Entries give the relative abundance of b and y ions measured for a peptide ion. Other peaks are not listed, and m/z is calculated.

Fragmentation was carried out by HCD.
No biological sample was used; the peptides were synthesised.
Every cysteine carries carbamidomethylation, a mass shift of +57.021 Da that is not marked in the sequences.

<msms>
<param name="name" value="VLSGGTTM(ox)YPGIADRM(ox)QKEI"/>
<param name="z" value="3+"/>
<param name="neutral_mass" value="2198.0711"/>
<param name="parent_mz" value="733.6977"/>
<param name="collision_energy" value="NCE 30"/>
<mz_values>132.102 213.160 300.192 389.239 410.721 637.332 718.864 792.381 820.435 842.905 893.429 921.940 935.461 950.451 993.967 1006.499 1050.509 1176.604 1273.657 1436.720</mz_values>
<intensity_values>1.0 59.0 9.0 7.0 2.0 22.0 14.0 14.0 6.0 15.0 7.0 13.0 4.0 23.0 100.0 7.0 8.0 4.0 30.0 5.0</intensity_values>
<ion>"y1" "b2" "b3" "y3" "y6 2+" "y11 2+" "y12 2+" "y13 2+" "y6" "y14 2+" "y15 2+" "y16 2+" "y7" "y17 2+" "y18 2+" "y8" "y19 2+" "y10" "y11" "y12"</ion>
</msms>

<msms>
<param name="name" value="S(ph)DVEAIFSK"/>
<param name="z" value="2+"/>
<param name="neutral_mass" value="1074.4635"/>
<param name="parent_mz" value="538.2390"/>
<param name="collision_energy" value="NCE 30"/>
<mz_values>147.113 234.145 381.213 382.101 397.226 494.297 565.334 694.377 793.445 908.472</mz_values>
<intensity_values>22.0 24.0 38.0 8.0 13.0 20.0 42.0 100.0 18.0 8.0</intensity_values>
<ion>"y1" "y2" "y3" "b3" "y7 2+" "y4" "y5" "y6" "y7" "y8"</ion>
</msms>

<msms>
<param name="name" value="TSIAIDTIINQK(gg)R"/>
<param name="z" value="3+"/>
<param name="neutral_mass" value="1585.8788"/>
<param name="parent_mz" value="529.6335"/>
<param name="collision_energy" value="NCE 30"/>
<mz_values>175.119 189.087 273.161 302.171 373.208 386.725 417.257 486.292 493.791 545.315 551.304 601.319 607.846 643.365 659.358 699.907 702.367 772.442 815.451 885.526 986.574 1101.601 1214.685</mz_values>
<intensity_values>10.0 31.0 2.0 7.0 13.0 8.0 13.0 6.0 4.0 19.0 9.0 5.0 12.0 17.0 100.0 9.0 11.0 97.0 2.0 17.0 15.0 24.0 3.0</intensity_values>
<ion>"y1" "b2" "y3 2+" "b3" "b4" "y5 2+" "y2" "b5" "y7 2+" "y3" "y8 2+" "b6" "y9 2+" "y10 2+" "y4" "y11 2+" "b7" "y5" "b8" "y6" "y7" "y8" "y9"</ion>
</msms>

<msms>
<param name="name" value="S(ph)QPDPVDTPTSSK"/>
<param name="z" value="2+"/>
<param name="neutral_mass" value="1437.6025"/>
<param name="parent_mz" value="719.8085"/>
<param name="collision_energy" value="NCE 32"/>
<mz_values>147.113 234.145 296.064 321.177 422.225 466.240 519.277 523.754 572.280 620.325 735.352 834.420 931.473 1046.500 1143.553</mz_values>
<intensity_values>6.0 3.0 6.0 4.0 1.0 53.0 29.0 3.0 29.0 21.0 25.0 8.0 100.0 22.0 51.0</intensity_values>
<ion>"y1" "y2" "b2" "y3" "y4" "y9 2+" "y5" "y10 2+" "y11 2+" "y6" "y7" "y8" "y9" "y10" "y11"</ion>
</msms>

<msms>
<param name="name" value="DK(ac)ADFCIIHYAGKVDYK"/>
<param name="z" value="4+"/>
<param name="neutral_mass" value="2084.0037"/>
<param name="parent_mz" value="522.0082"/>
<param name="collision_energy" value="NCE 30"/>
<mz_values>147.113 286.140 310.176 357.177 360.854 398.549 425.203 436.243 489.587 524.271 538.610 540.777 554.277 576.952 592.619 597.319 600.631 619.272 653.861 709.388 733.877 779.303 780.425 807.411 864.924 943.488 1080.547 1193.631</mz_values>
<intensity_values>24.0 66.0 100.0 18.0 2.0 3.0 12.0 2.0 8.0 12.0 25.0 47.0 3.0 20.0 3.0 49.0 18.0 8.0 55.0 13.0 88.0 9.0 13.0 57.0 31.0 31.0 10.0 4.0</intensity_values>
<ion>"y1" "b2" "y2" "b3" "y9 3+" "y10 3+" "y3" "y11 3+" "y12 3+" "y4" "y13 3+" "y9 2+" "b14 3+" "y14 3+" "b15 3+" "y10 2+" "y15 3+" "b5" "y11 2+" "y6" "y12 2+" "b6" "y7" "y13 2+" "y14 2+" "y8" "y9" "y10"</ion>
</msms>

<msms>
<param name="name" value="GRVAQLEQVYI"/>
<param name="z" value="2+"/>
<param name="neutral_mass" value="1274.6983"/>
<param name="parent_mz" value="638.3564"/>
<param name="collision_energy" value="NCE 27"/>
<mz_values>132.102 295.165 313.198 377.714 384.235 394.234 441.743 491.277 512.294 522.292 572.809 625.378 754.421 882.479 981.548 1144.611</mz_values>
<intensity_values>4.0 55.0 2.0 8.0 3.0 2.0 24.0 28.0 7.0 2.0 7.0 9.0 15.0 42.0 100.0 10.0</intensity_values>
<ion>"y1" "y2" "b3" "b7 2+" "b4" "y3" "b8 2+" "b9 2+" "b5" "y4" "b10 2+" "b6" "b7" "b8" "b9" "b10"</ion>
</msms>

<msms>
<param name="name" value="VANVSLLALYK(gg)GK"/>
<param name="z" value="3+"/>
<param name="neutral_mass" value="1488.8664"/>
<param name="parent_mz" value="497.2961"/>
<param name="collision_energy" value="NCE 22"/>
<mz_values>147.113 171.113 204.134 285.156 305.171 361.713 384.224 397.232 446.272 453.774 471.256 510.316 553.832 584.340 603.366 609.336 643.877 660.388 695.906 697.424 722.420 768.461 793.457 881.545 906.541 1019.625 1106.657</mz_values>
<intensity_values>2.0 21.0 13.0 7.0 11.0 21.0 5.0 16.0 29.0 9.0 4.0 3.0 6.0 21.0 7.0 100.0 1.0 36.0 24.0 21.0 51.0 31.0 50.0 7.0 11.0 2.0 7.0</intensity_values>
<ion>"y1" "b2" "y2" "b3" "y4 2+" "y5 2+" "b4" "y6 2+" "y3" "y7 2+" "b5" "y8 2+" "y9 2+" "b6" "y10 2+" "y4" "b11 2+" "y11 2+" "y12 2+" "b7" "y5" "b8" "y6" "b9" "y7" "y8" "y9"</ion>
</msms>

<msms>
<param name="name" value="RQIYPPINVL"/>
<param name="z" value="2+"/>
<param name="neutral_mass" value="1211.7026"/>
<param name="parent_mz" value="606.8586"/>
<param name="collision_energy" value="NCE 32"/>
<mz_values>132.102 231.170 285.167 329.687 345.213 378.214 398.251 434.756 491.777 541.311 555.350 561.314 652.403 658.367 868.504 982.547 1081.615</mz_values>
<intensity_values>4.0 13.0 2.0 71.0 1.0 25.0 11.0 4.0 7.0 16.0 2.0 100.0 22.0 10.0 50.0 85.0 2.0</intensity_values>
<ion>"y1" "y2" "b2" "b5 2+" "y3" "b6 2+" "b3" "b7 2+" "b8 2+" "b9 2+" "y5" "b4" "y6" "b5" "b7" "b8" "b9"</ion>
</msms>

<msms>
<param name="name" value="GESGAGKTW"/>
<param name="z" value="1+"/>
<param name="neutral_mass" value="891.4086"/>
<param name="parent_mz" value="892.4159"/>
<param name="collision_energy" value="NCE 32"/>
<mz_values>187.071 274.103 306.145 331.125 402.162 434.240 459.183 491.261 562.298 587.278 619.320 688.326 706.352</mz_values>
<intensity_values>11.0 8.0 27.0 7.0 30.0 29.0 25.0 32.0 11.0 41.0 8.0 100.0 24.0</intensity_values>
<ion>"b2" "b3" "y2" "b4" "b5" "y3" "b6" "y4" "y5" "b7" "y6" "b8" "y7"</ion>
</msms>

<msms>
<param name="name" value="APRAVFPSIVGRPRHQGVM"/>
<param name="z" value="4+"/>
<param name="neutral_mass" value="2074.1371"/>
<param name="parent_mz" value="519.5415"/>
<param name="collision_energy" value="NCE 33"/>
<mz_values>150.058 169.097 248.156 249.127 321.690 325.198 370.216 413.732 478.598 495.304 502.300 519.275 527.621 547.986 560.644 568.809 609.680 625.351 636.356 642.372 642.703 668.707 668.867 717.393 790.928 821.476 824.420 826.457 939.541</mz_values>
<intensity_values>15.0 9.0 3.0 2.0 4.0 2.0 4.0 2.0 29.0 55.0 1.0 26.0 2.0 3.0 2.0 38.0 22.0 38.0 6.0 55.0 20.0 5.0 74.0 100.0 4.0 3.0 2.0 4.0 2.0</intensity_values>
<ion>"y1" "b2" "b5 2+" "y2" "b6 2+" "b3" "b7 2+" "b8 2+" "y13 3+" "b5" "b14 3+" "y9 2+" "y14 3+" "b15 3+" "y15 3+" "y10 2+" "b17 3+" "y11 2+" "y17 3+" "b6" "b18 3+" "y18 3+" "y12 2+" "y13 2+" "y14 2+" "b15 2+" "y7" "b8" "b9"</ion>
</msms>

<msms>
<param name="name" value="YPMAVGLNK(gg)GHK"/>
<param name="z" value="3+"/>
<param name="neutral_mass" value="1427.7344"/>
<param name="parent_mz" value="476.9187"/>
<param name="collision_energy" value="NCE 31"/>
<mz_values>147.113 261.123 284.172 292.169 341.193 349.191 405.733 434.243 463.201 483.778 519.296 583.331 584.816 619.291 633.343 697.374 810.458 867.480 966.548 1037.585 1168.625</mz_values>
<intensity_values>36.4 20.0 10.9 3.6 23.6 7.3 9.1 45.5 7.3 54.6 94.6 20.0 87.3 9.1 100.0 49.1 16.4 90.9 32.7 32.7 7.3</intensity_values>
<ion>"y1" "b2" "y2" "y4 2+" "y3" "y5 2+" "y6 2+" "y7 2+" "b4" "y8 2+" "y9 2+" "y4" "y10 2+" "b6" "y11 2+" "y5" "y6" "y7" "y8" "y9" "y10"</ion>
</msms>

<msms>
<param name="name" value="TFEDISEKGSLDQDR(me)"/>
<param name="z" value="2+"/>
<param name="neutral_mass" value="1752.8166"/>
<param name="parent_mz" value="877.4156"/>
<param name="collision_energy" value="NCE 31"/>
<mz_values>189.135 249.123 304.162 378.166 432.220 466.743 493.193 547.247 574.781 606.277 631.323 660.331 688.836 693.309 747.363 753.358 804.385 826.892 932.480 1007.468 1061.522 1148.554 1261.638 1322.611 1376.665 1505.708 1565.697</mz_values>
<intensity_values>32.0 42.0 3.0 10.0 34.0 2.0 59.0 11.0 20.0 10.0 30.0 9.0 25.0 6.0 14.0 33.0 100.0 12.0 58.0 7.0 30.0 99.0 15.0 11.0 14.0 10.0 8.0</intensity_values>
<ion>"y1" "b2" "y2" "b3" "y3" "y8 2+" "b4" "y4" "y10 2+" "b5" "y11 2+" "y5" "y12 2+" "b6" "y6" "y13 2+" "y7" "y14 2+" "y8" "b9" "y9" "y10" "y11" "b12" "y12" "y13" "b14"</ion>
</msms>